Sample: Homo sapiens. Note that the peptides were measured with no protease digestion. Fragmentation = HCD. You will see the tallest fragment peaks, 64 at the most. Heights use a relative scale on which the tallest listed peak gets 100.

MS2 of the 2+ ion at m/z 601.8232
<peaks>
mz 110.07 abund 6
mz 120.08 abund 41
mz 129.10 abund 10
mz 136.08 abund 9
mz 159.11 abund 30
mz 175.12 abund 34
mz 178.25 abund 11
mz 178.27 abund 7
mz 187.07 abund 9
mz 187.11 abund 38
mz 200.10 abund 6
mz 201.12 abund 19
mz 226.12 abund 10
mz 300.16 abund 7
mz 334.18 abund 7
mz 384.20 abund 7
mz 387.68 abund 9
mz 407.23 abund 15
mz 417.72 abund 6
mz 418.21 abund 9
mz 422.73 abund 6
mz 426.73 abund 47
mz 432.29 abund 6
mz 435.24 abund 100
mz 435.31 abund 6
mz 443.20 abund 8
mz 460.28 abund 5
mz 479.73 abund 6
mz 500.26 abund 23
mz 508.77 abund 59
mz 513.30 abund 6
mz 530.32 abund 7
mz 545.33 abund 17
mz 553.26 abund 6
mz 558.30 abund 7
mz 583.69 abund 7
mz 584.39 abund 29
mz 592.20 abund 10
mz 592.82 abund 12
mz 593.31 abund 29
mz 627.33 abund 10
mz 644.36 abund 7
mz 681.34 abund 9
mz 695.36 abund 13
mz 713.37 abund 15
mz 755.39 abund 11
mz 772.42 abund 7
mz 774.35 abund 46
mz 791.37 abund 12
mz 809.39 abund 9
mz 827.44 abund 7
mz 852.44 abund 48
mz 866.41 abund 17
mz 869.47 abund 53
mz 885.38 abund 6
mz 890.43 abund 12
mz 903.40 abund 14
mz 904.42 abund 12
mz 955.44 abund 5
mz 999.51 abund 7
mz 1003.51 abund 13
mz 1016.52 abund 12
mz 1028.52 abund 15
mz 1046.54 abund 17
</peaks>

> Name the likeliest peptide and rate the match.
SVFPQNGAARR
How sure: 99%

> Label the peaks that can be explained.
435.24 y8++ | 508.77 y9++ | 869.47 y8 | 852.44 y8-NH3 | 426.73 y8-NH3++ | 120.08 Imm-F | 187.11 b2 | 175.12 y1 | 159.11 a2 | 593.31 precursor-NH3++ | 500.26 y9-NH3++ | 1028.52 b10 | 592.82 precursor-H2O++ | 755.39 y7-NH3 | 226.12 int(PQ) | 627.33 y6-NH3 | 558.30 y10++ | 530.32 y5 | 999.51 y9-NH3 | 772.42 y7 | 334.18 b3 | 644.36 y6 | 513.30 y5-NH3 | 200.10 int(GAA)

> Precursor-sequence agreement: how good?
We calculate m/z 601.8231, so the error is +0.2 ppm.

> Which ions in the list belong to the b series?
b2, b3 and b10.